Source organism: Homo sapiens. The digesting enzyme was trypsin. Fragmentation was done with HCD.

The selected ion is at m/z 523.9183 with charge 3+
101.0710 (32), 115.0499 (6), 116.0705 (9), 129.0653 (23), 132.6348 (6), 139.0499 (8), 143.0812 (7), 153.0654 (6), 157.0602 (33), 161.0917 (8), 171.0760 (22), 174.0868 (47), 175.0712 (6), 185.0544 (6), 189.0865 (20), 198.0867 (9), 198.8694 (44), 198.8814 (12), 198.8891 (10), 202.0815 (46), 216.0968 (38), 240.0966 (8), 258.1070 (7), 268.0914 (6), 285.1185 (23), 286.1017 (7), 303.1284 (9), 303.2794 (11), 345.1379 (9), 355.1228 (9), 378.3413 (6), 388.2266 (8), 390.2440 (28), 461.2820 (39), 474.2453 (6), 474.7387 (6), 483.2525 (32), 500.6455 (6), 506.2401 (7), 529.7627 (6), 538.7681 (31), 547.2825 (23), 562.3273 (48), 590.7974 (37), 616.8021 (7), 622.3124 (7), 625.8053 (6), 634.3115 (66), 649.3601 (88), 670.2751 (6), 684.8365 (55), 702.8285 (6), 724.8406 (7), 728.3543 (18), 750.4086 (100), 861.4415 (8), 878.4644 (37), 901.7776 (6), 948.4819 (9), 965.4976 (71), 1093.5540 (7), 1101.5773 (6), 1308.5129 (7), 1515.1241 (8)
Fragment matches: 101.0710 = immonium Q; 157.0602 = internal-SS-H2O; 161.0917 = internal-ST-CO; 171.0760 = internal-ST-H2O; 174.0868 = a(2); 175.0712 = internal-SS; 185.0544 = b(2)-NH3; 189.0865 = internal-ST; 198.0867 = internal-SQ-H2O; 202.0815 = b(2); 216.0968 = internal-SQ; 285.1185 = b(3)-H2O; 286.1017 = b(3)-NH3; 303.1284 = b(3); 390.2440 = y(3); 461.2820 = y(4); 474.2453 = y(9)-H2O++; 474.7387 = y(9)-NH3++; 483.2525 = y(9)++; 538.7681 = y(10)-NH3++; 547.2825 = y(10)++; 562.3273 = y(5); 590.7974 = y(11)++; 625.8053 = y(12)-NH3++; 634.3115 = y(12)++; 649.3601 = y(6); 684.8365 = y(13)++; 728.3543 = y(14)++; 750.4086 = y(7); 861.4415 = y(8)-NH3; 878.4644 = y(8); 965.4976 = y(9); 1093.5540 = y(10)
Likeliest peptide: NSTSSQSQTSTASRK
Match confidence: secure, 99%
Runners-up: none in contention
Formula: C59H104N22O28
Monoisotopic mass: 1568.7390 Da
Source protein: Pre-mRNA 3'-end-processing factor FIP1 (FIP1L1, Q6UN15)
Position in protein: 273-287
Species: Homo sapiens
Residues the ladder does not order: S13-K15